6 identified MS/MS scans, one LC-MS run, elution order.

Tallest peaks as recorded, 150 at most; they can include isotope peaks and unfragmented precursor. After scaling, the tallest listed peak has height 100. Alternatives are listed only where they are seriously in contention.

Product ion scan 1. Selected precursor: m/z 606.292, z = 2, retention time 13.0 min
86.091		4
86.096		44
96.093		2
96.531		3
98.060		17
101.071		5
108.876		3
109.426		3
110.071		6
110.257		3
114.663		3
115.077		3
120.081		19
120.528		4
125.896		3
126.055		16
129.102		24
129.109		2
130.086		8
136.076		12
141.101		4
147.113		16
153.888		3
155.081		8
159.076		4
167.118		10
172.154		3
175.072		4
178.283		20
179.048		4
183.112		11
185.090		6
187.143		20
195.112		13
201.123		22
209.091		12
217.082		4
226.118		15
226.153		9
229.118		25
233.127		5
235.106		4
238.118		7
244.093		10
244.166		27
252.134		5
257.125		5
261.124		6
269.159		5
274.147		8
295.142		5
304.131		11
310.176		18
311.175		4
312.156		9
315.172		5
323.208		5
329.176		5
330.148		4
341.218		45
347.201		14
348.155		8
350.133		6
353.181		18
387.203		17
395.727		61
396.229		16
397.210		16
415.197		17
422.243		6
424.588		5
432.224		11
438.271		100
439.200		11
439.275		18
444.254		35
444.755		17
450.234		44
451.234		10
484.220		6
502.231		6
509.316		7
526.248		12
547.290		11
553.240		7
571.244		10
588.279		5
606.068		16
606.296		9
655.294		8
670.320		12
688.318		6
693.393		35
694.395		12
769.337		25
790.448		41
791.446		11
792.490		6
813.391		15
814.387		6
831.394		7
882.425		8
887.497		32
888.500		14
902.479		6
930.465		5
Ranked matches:
#1 LDTLNEESYK | 0.99
Elemental formula: C52H82N12O21 | From protein: 14-3-3 protein beta/alpha (YWHAB, P31946)
Assigned peaks: 86.096 [imm(L/I)]; 229.118 [b(2)+]; 769.337 [y(6)+]; 129.102 [y(1)-H2O+]; 201.123 [a(2)+]; 310.176 [y(2)+]; 147.113 [y(1)+]; 397.210 [y(3)+]; 136.076 [imm(Y)]; 526.248 [y(4)+]; 606.296 [precursor++]; 312.156 [b(3)-H2O+]; 655.294 [y(5)+]; 130.086 [y(1)-NH3+]; 882.425 [y(7)+]

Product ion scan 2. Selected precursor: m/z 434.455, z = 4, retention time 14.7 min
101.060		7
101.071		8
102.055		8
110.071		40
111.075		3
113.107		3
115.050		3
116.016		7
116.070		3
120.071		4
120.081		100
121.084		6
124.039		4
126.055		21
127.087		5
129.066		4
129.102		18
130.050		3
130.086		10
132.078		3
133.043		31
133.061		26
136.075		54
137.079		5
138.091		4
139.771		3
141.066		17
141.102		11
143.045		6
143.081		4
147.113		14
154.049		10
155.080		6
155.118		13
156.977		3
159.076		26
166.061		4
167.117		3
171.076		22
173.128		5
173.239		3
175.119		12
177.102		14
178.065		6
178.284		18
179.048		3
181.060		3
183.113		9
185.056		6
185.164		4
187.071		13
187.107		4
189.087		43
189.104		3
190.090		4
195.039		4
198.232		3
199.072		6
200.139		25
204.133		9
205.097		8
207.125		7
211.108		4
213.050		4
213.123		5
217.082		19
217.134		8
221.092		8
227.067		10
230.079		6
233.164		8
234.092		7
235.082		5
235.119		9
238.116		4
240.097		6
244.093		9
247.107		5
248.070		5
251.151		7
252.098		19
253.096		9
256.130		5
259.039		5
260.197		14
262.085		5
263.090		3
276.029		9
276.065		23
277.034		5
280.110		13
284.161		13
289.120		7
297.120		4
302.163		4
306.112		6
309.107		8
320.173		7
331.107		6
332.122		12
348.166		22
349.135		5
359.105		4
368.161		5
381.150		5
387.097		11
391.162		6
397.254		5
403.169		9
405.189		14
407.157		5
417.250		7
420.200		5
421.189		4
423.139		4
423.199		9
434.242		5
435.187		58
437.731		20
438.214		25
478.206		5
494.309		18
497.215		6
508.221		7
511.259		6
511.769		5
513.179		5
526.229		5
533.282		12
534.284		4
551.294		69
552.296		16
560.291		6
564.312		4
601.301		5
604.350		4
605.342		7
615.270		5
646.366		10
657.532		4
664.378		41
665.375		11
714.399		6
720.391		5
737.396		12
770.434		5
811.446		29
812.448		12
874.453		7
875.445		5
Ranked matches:
#1 NLDNC(cam)PFHDQPHLK | 0.95
Elemental formula: C75H111N23O23S | From protein: Cystatin-C (CST3, P01034)
Assigned peaks: 120.081 [imm(F)]; 110.071 [imm(H)]; 133.043 [imm(C(cam))]; 200.139 [a(2)+]; 437.731 [y(7)++]; 494.309 [y(4)+]; 129.102 [y(1)-H2O+]; 147.113 [y(1)+]; 260.197 [y(2)+]; 737.396 [y(6)+]; 130.086 [y(1)-NH3+]; 101.071 [imm(Q)]; 605.342 [y(5)-NH3+]; 874.453 [y(7)+]; 121.084 [imm(F) 13C]; 497.215 [int PFHD]; 511.259 [y(8)++]; 478.206 [int HDQP]; 381.150 [int HDQ]; 397.254 [y(3)+]; 211.108 [b(2)-NH3+]; 111.075 [imm(H) 13C]

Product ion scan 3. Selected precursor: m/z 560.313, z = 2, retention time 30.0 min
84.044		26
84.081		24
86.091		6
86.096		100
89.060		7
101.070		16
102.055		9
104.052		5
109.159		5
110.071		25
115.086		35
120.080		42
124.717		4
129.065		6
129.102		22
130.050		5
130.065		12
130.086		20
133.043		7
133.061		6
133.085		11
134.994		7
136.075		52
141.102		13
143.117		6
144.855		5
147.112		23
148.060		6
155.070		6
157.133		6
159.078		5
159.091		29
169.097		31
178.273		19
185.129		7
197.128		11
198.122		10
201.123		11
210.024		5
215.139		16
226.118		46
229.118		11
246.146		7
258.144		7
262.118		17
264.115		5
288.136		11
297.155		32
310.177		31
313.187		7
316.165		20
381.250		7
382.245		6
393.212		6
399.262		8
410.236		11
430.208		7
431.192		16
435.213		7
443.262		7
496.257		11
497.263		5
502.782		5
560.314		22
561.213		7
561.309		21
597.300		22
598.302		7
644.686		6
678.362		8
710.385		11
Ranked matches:
#1 PQAIITWYK | 0.99
Elemental formula: C55H82N12O13 | From protein: Basement membrane-specific heparan sulfate proteoglycan core protein (HSPG2, P98160)
Assigned peaks: 86.096 [imm(L/I)]; 136.075 [imm(Y)]; 226.118 [b(2)+]; 297.155 [b(3)+]; 310.177 [y(2)+]; 159.091 [imm(W)]; 84.044 [imm(Q-NH3)]; 84.081 [imm(K-NH3)]; 147.112 [y(1)+]; 129.102 [y(1)-H2O+]; 597.300 [y(4)+]; 560.314 [precursor++]; 130.086 [y(1)-NH3+]; 215.139 [int IT]; 101.070 [imm(Q)]; 197.128 [int IT-H2O]; 710.385 [y(5)+]; 410.236 [b(4)+]; 288.136 [int TW]; 496.257 [y(3)+]; 198.122 [a(2)+]; 399.262 [int AIIT]; 313.187 [int QAI]; 185.129 [int AI]; 598.302 [y(4)+ 13C]; 157.133 [int AI-CO]; 393.212 [b(4)-NH3+]; 382.245 [a(4)+]; 502.782 [y(8)-H2O++]; 497.263 [y(3)+ 13C]

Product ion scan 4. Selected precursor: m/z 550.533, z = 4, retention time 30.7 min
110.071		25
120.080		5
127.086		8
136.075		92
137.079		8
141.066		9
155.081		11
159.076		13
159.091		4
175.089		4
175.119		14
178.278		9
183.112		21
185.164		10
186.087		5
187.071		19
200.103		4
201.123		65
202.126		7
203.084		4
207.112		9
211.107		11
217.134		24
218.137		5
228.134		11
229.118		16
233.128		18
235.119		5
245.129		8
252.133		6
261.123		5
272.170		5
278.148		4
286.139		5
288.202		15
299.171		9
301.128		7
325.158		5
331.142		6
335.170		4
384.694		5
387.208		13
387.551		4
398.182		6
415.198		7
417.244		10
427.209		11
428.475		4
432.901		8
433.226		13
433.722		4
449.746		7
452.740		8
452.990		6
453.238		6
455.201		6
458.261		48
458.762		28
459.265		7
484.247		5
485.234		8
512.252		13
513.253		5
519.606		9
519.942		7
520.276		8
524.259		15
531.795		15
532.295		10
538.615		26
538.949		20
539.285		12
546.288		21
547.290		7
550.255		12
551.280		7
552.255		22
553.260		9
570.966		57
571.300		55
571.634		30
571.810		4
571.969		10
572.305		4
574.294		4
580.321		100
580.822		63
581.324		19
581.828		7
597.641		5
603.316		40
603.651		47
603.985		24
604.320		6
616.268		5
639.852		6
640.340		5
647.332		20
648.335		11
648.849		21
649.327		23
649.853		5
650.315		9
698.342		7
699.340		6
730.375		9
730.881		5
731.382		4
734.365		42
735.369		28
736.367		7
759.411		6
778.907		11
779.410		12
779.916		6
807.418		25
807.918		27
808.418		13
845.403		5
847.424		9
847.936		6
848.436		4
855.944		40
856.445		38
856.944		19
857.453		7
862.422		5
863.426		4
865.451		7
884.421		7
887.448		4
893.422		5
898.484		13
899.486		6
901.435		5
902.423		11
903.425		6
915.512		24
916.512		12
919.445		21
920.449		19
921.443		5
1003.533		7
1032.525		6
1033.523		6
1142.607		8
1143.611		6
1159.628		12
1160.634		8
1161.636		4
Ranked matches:
#1 EVYPPGPYHPFPNYIRPR | 0.99
Elemental formula: C106H147N27O25 | From protein: Neurosecretory protein VGF (VGF, O15240)
Assigned peaks: 580.321 [y(9)++]; 136.075 [imm(Y)]; 201.123 [a(2)+]; 580.822 [y(9)++ 13C]; 570.966 [y(14)+++]; 571.300 [y(14)+++ 13C]; 458.261 [y(7)++]; 603.651 [y(15)+++ 13C]; 855.944 [y(14)++]; 603.316 [y(15)+++]; 856.445 [y(14)++ 13C]; 571.634 [y(14)+++ 13C2]; 458.762 [y(7)++ 13C]; 807.918 [y(13)++ 13C]; 538.615 [y(13)+++]; 110.071 [imm(H)]; 807.418 [y(13)++]; 603.985 [y(15)+++ 13C2]; 217.134 [int PF-CO]; 915.512 [y(7)+]; 552.255 [int PGPYH]; 648.849 [y(10)++]; 538.949 [y(13)+++ 13C]; 581.324 [y(9)++ 13C2]; 856.944 [y(14)++ 13C2]; 233.128 [int YP-CO]; 229.118 [b(2)+]; 531.795 [y(8)++]; 175.119 [y(1)+]; 898.484 [y(7)-NH3+]; 512.252 [int PPGPY]; 808.418 [y(13)++ 13C2]; 779.410 [y(12)++ 13C]; 916.512 [y(7)+ 13C]; 1159.628 [y(9)+]; 539.285 [y(13)+++ 13C2]; 778.907 [y(12)++]; 211.107 [b(2)-H2O+]; 155.081 [int PG]; 571.969 [y(14)+++ 13C3]; 532.295 [y(8)++ 13C]; 730.375 [y(11)++]; 553.260 [int PGPYH 13C]; 519.606 [y(12)+++]; 847.424 [y(14)-NH3++]; 1142.607 [y(9)-NH3+]; 432.901 [y(10)+++]; 520.276 [y(12)+++ 13C2]; 245.129 [int PF]; 1160.634 [y(9)+ 13C]; 137.079 [imm(Y) 13C]; 452.740 [y(15)++++]; 127.086 [int PG-CO]; 415.198 [int YPPG]; 857.453 [y(14)++ 13C3]; 202.126 [a(2)+ 13C]; 581.828 [y(9)++ 13C3]; 459.265 [y(7)++ 13C2]; 301.128 [int YH]; 519.942 [y(12)+++ 13C]; 449.746 [y(7)-NH3++]; 455.201 [int GPYH]; 779.916 [y(12)++ 13C2]; 398.182 [int PYH]; 1143.611 [y(9)-NH3+ 13C]; 453.238 [y(15)++++ 13C2]; 604.320 [y(15)+++ 13C3]; 452.990 [y(15)++++ 13C]; 899.486 [y(7)-NH3+ 13C]; 252.133 [int PPG]; 261.123 [int YP]; 120.080 [imm(F)]; 640.340 [y(10)-NH3++]; 272.170 [y(2)+]; 730.881 [y(11)++ 13C]; 513.253 [int PPGPY 13C]; 218.137 [int PF-CO 13C]; 235.119 [int HP]; 1161.636 [y(9)+ 13C2]; 731.382 [y(11)++ 13C2]; 571.810 [y(9)-NH3++]

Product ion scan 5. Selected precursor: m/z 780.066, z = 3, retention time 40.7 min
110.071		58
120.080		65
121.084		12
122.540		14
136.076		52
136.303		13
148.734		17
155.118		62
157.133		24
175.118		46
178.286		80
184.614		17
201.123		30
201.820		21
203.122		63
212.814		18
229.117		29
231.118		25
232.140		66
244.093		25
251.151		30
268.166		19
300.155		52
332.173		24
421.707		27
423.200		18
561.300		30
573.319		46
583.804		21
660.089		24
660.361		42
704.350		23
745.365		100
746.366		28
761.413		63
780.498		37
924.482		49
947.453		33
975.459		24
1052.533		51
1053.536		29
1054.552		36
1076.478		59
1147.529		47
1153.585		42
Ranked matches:
#1 VMPPHIGDQPLTGAYTVTLDGR | 0.90
Elemental formula: C103H164N28O32S | From protein: Flavin reductase (NADPH) (BLVRB, P30043)
Assigned peaks: 232.140 [y(2)+]; 203.122 [a(2)+]; 761.413 [y(7)+]; 110.071 [imm(H)]; 136.076 [imm(Y)]; 1052.533 [y(10)+]; 924.482 [y(8)+]; 175.118 [y(1)+]; 660.361 [y(6)+]; 1153.585 [y(11)+]; 1054.552 [y(20)++]; 201.123 [int TV]; 561.300 [y(5)+]; 251.151 [int HI]; 1053.536 [y(10)+ 13C]; 229.117 [int LD]; 244.093 [int DQ]; 231.118 [b(2)+]; 332.173 [int PPH]; 975.459 [b(9)+]; 423.200 [int HIGD]

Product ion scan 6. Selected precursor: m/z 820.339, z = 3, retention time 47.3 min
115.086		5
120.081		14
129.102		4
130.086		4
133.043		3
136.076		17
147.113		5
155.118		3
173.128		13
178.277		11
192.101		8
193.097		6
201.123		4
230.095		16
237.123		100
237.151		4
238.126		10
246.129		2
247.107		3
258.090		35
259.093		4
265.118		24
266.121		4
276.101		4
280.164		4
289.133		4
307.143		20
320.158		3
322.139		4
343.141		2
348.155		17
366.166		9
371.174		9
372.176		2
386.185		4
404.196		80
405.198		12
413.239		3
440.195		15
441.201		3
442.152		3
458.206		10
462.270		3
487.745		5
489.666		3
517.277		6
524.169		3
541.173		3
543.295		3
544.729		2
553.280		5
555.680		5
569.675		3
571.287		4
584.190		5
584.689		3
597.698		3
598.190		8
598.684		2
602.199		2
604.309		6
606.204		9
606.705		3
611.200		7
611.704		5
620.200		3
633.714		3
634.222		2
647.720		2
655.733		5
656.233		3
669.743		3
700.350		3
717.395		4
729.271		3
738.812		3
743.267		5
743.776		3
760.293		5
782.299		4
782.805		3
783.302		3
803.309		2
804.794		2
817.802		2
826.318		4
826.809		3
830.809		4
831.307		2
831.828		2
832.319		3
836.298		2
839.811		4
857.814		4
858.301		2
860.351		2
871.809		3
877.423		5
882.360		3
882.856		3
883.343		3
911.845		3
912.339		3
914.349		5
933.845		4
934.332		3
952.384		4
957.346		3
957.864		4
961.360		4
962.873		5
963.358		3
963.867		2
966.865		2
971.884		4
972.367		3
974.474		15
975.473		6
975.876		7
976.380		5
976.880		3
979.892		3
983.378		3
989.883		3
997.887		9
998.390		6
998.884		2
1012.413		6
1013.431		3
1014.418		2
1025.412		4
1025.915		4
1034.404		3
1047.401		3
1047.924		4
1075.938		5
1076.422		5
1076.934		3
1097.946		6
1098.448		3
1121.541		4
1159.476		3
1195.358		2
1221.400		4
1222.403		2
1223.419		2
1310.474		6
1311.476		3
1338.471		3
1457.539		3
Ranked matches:
#1 TYTVGC(cam)EEC(cam)TVFPC(cam)LSIPC(cam)K + a calcium ion in place of two protons (+37.947 Da) (site open) | 0.90
From protein: Metalloproteinase inhibitor 1 (TIMP1, P01033)
Assigned peaks: 237.123 [a(2)+]; 404.196 [y(3)+]; 258.090 [int PC(cam)]; 265.118 [b(2)+]; 307.143 [y(2)+]; 348.155 [b(3)-H2O+]; 136.076 [imm(Y)]; 230.095 [int PC(cam)-CO]; 974.474 [y(8)+]; 120.081 [imm(F)]; 173.128 [int TV-CO]; 405.198 [y(3)+ 13C]; 458.206 [int PC(cam)LS]; 238.126 [a(2)+ 13C]; 366.166 [b(3)+]; 997.887 [y(16)++]; 371.174 [int PC(cam)L]; 1310.474 [a(11)+]; 975.473 [y(8)+ 13C]; 604.309 [y(5)+]; 998.390 [y(16)++ 13C]; 1097.946 [y(18)++]; 517.277 [y(4)+]; 147.113 [y(1)+]; 487.745 [y(8)++]; 877.423 [y(7)+]; 571.287 [int PC(cam)LSI]; 1121.541 [y(9)+]; 129.102 [y(1)-H2O+]; 259.093 [int PC(cam) 13C]; 1221.400 [b(10)-H2O+]; 289.133 [y(2)-H2O+]; 386.185 [y(3)-H2O+]; 201.123 [int TV]; 266.121 [b(2)+ 13C]; 130.086 [y(1)-NH3+]; 717.395 [y(6)+]; 1311.476 [a(11)+ 13C]; 247.107 [b(2)-H2O+]; 1098.448 [y(18)++ 13C]; 133.043 [imm(C(cam))]; 1338.471 [b(11)+]; 998.884 [y(16)++ 13C2]; 1222.403 [b(10)-H2O+ 13C]; 372.176 [int PC(cam)L 13C]

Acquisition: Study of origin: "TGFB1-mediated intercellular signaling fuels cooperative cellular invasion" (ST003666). Taxonomy: Homo sapiens. Sample details: material: conditioned medium; strain: follower subpopulation. The protease used was trypsin. How were the spectra acquired? On Thermo Orbitrap Fusion Lumos Tribrid, using HCD.